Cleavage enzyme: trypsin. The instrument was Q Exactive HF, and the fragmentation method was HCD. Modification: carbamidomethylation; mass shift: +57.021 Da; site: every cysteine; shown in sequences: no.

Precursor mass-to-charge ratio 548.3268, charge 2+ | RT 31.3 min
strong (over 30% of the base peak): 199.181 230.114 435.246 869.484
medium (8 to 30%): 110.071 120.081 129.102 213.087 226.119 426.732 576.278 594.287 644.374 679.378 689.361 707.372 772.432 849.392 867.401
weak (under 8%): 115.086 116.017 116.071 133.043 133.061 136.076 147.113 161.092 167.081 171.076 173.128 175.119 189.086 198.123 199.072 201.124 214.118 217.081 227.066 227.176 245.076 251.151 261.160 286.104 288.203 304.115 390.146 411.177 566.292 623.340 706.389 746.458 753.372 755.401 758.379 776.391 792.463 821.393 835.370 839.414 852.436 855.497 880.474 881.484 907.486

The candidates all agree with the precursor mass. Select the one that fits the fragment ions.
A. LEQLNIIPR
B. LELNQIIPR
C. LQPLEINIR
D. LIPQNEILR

Candidate D. Looking at matched b and y ions, we get 1 for A, 1 for B, 3 for C and 7 for D.

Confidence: strong, 90%
Ion assignments: y1 175.119, int. PQ-28 198.123, a2 199.181, int. PQ 226.119, b2 227.176, y2 288.203, y7-17^2+ 426.732, y7^2+ 435.246, y5 644.374, y6-17 755.401, y6 772.432, y7 869.484